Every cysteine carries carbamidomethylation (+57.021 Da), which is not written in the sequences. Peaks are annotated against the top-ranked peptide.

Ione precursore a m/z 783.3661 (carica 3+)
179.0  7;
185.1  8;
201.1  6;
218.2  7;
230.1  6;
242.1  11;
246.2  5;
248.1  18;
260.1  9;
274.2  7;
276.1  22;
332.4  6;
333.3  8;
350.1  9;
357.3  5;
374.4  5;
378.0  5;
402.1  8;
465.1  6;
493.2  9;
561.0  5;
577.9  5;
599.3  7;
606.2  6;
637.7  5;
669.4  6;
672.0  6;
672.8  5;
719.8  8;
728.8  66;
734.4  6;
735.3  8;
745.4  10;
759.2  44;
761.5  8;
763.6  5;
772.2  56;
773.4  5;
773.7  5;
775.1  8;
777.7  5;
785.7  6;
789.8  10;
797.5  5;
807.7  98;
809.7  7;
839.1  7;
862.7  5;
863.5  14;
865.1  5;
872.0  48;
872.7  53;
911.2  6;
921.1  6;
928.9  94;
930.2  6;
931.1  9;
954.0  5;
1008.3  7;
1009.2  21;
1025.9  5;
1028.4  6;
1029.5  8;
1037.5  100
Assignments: y2 +LK = 260.1, y3 +N = 374.4, y8 = 1029.5, y12(2+) = 728.8, y13(2+) +S = 772.2, y14(2+) +A = 807.7, y15(2+) +E = 872.0, y16(2+) +L = 928.9, y19(3+) +CGC = 745.4, b2 +N[+0.9840]C = 276.1, b3 +G = 333.3, b4 +C = 493.2, b5 +L = 606.2, b6 +E = 735.3, y2-H2O = 242.1, y3-NH3 = 357.3, a2 = 248.1, y12-H2O(2+) or y12-NH3(2+) = 719.8
Proposed peptide: N[+0.9840]CGCLEASPSLEQLREENLK
Estimated confidence: probable, 90%
Modified residues: deamidation on N1 | Formula: C95H158N28O37S2 | Cleavages seen: 11 of 19 | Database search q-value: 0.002 | Protein: Arginine--tRNA ligase, cytoplasmic (Rars1, Q9D0I9) | Residues: 31-50 | Observed mass: 2347.076 Da | Stretches of unproven order: P9-E12, Q13-E17, L19-K20

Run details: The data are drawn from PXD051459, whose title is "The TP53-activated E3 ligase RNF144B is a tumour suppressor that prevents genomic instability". Material from Mus musculus was analysed. Experimental condition: material: oncogene-expressing (E1A, HRas G12V) mouse embryonic fibroblasts; genotype: Rnf144b knockdown (shRNA); medium: DMEM with 10% FBS. Enzyme: trypsin. Instrument: Orbitrap Eclipse; fragmentation: HCD. Fragment tolerance: 0.5 m/z.